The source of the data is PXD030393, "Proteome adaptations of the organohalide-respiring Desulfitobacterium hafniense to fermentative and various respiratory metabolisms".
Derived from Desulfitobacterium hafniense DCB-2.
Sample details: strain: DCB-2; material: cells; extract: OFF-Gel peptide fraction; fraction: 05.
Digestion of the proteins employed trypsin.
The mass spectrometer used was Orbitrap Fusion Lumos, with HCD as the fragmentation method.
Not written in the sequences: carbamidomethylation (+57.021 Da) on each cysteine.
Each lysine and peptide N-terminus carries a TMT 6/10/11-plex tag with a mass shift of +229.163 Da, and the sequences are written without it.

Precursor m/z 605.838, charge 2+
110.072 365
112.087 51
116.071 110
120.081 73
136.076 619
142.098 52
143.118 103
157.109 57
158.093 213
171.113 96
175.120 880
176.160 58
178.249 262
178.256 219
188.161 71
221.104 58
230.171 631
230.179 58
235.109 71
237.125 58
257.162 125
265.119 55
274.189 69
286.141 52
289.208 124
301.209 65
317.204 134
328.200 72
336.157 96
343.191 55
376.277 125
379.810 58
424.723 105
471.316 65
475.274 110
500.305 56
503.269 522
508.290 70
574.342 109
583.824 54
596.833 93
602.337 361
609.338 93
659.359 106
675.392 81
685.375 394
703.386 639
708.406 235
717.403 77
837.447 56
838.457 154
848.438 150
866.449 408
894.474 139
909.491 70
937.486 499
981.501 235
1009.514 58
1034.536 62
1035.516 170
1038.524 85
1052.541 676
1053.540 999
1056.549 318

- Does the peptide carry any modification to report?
  No, there is none to report.

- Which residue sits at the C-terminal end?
  R, arginine.

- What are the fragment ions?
  175.120 → y1
274.189 → y2
508.290 → y4
609.338 → y5
708.406 → y6
837.447 → y7
894.474 → y8
317.204 → b1
503.269 → b3
602.337 → b4
703.386 → b5
866.449 → b6
937.486 → b7
157.109 → y1-H2O
158.093 → y1-NH3
257.162 → y2-NH3
328.200 → y3-NH3
685.375 → b5-H2O
848.438 → b6-H2O
289.208 → a1
475.274 → a3
574.342 → a4
675.392 → a5
838.457 → a6
909.491 → a7
596.833 → precursor-H2O(2+)
143.118 → int AV-CO
171.113 → int AV
235.109 → int YA
237.125 → int TY-CO
265.119 → int TY
286.141 → int GEV
336.157 → int TYA
112.087 → Imm-R-NH3
136.076 → Imm-Y
230.171 → tag ion

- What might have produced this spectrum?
  SGEVTYAVR
ID confidence: 0.99